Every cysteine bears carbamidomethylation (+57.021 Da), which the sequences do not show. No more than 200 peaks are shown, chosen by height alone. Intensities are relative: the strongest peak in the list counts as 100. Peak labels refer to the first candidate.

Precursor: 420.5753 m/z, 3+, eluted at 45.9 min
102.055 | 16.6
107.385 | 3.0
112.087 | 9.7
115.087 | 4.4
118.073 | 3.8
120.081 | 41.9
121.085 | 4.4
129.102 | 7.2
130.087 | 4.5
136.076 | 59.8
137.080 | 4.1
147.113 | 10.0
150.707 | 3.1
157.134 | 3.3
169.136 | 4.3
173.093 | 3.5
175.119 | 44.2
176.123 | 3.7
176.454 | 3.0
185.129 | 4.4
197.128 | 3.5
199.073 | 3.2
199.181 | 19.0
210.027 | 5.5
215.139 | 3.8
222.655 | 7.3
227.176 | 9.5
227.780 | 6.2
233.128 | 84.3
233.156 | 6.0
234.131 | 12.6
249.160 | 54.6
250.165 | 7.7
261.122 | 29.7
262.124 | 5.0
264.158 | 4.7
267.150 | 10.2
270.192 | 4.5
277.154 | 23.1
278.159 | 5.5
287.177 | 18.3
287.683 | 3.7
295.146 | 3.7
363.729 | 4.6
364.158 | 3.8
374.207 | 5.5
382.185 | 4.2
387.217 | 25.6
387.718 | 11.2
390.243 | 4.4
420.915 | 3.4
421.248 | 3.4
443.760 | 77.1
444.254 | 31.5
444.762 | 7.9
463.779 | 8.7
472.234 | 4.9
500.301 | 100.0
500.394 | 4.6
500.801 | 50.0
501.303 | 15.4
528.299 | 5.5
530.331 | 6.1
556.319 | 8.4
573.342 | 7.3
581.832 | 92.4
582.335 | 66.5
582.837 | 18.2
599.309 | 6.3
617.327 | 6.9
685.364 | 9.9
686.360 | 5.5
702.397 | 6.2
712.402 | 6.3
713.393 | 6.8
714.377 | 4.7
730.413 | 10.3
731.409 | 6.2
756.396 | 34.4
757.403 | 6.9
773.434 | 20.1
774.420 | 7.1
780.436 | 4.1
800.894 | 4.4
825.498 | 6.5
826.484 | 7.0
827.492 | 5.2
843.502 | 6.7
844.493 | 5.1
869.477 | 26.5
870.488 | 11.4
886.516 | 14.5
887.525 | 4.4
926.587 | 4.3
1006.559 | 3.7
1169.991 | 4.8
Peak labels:
175.12,y1
222.66,y3^2+
573.34,y4
287.18,y4^2+
702.40,y5
773.43,y6
387.22,y6^2+
886.52,y7
443.76,y7^2+
500.30,y8^2+
581.83,y9^2+
261.12,b2
374.21,b3
556.32,y4-NH3
685.36,y5-NH3
756.40,y6-NH3
869.48,y7-NH3
233.13,a2
157.13,internal LA-CO
185.13,internal LA
199.18,internal IL-CO
227.18,internal IL
249.16,internal YI-CO
270.19,internal LR
277.15,internal YI
102.06,immonium E
112.09,immonium R-NH3
136.08,immonium Y
137.08,immonium Y isotope
176.12,y1 isotope
234.13,a2 isotope
250.17,internal YI-CO isotope
262.12,b2 isotope
278.16,internal YI isotope
387.72,y6^2+ isotope
500.80,y8^2+ isotope
501.30,y8^2+ 2nd isotope
582.34,y9^2+ isotope
582.84,y9^2+ 2nd isotope
757.40,y6-NH3 isotope
870.49,y7-NH3 isotope
887.53,y7 isotope
Best match: PYILAEELRR, probability 0.99
Residues the ladder does not order: L8-R9

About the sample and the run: The analysed material came from Mus musculus. Study of the PWK/PhJ mouse as a model of diet-induced steatohepatitis with cardiac dysfunction. Male and female mice housed at thermoneutral or room temperature were fed chow or Western diet, and liver and heart tissues were profiled by label-free proteomics. The proteins had been digested by trypsin. Tandem mass spectra were obtained on Orbitrap Exploris 480 by means of HCD fragmentation.